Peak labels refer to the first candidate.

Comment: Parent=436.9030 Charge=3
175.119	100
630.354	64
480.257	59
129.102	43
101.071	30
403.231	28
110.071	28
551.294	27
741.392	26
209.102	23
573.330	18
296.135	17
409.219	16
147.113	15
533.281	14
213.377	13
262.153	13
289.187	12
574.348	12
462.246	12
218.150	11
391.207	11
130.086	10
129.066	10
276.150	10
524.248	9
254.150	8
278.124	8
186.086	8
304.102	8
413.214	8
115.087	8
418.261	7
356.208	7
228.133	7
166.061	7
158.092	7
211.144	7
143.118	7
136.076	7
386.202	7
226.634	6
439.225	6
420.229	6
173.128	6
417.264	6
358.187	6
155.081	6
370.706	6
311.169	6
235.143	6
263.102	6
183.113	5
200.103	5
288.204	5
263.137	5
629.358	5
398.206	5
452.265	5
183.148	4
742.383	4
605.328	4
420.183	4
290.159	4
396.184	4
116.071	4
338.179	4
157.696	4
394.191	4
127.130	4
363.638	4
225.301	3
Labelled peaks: 101.07 imm(Q) | 110.07 imm(H) | 129.10 y1-18 | 130.09 y1-17 | 147.11 y1 | 158.09 int(QG-28) | 186.09 int(QG) | 200.10 int(AQ) | 209.10 b2 | 218.15 y2 | 228.13 int(IN) | 276.15 b6^2+ | 278.12 b3-18 | 289.19 y3 | 296.14 b3 | 338.18 int(HSI) | 386.20 y4-17 | 391.21 b4-18 | 403.23 y4 | 409.22 b4 | 462.25 b5-18 | 480.26 b5 | 533.28 b6-18 | 551.29 b6 | 573.33 y6 | 630.35 y7 | 741.39 y8-17
Possible peptides:
1. AHSIAAQGGINAAK (high)
PTMs: none
Chemical formula: C55H93N19O18
Calculated monoisotopic mass: 1307.6946 Da
Bonds covered: 11 of 13
Stretches of unproven order: A1-H2, G9-I10

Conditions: Sample from Maribacter sp. MAR_2009_72. Sample conditions: strain: MAR_2009_72 (DSM 29384); material: cells; medium: HaHa_100V with 0.3 g/L casamino acids; treatment: galactose; dose: 2 g/L; time: harvest at OD600 0.25. The protein sample was treated with trypsin for digestion. MS/MS on Q Exactive HF, fragmentation by HCD.